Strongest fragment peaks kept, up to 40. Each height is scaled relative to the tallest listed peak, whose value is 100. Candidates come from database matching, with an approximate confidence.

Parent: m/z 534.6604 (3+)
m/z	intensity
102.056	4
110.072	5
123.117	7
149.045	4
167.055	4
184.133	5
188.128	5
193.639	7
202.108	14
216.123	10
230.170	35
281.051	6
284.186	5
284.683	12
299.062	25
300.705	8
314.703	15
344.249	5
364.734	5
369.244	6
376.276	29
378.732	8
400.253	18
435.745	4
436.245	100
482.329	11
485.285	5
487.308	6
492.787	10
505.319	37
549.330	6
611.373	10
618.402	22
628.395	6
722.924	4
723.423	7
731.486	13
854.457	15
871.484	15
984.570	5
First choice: (tmt)-RIEQDLLEK(tmt) 99%
Theoretical neutral mass: 1600.9554 Da; Matched intensity: 68%; Bonds covered: 7 of 8; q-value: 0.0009; Order not fixed by the main ion series: I2-E3
Marked peaks:
imm. E 102.056
b1++ 193.639
tag ion 230.170
b3++ 314.703
y1 376.276
b4++ 378.732
b5++ 436.245
b2-NH3 482.329
y2-H2O 487.308
b6++ 492.787
y2 505.319
b7++ 549.330
b3-NH3 611.373
y3 618.402
b3 628.395
y4 731.486
b5-NH3 854.457
b5 871.484
b6 984.570

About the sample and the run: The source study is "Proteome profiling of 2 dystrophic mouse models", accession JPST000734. Species: Mus musculus. Digestion of the proteins employed trypsin. Instrument and fragmentation method: Q Exactive, HCD.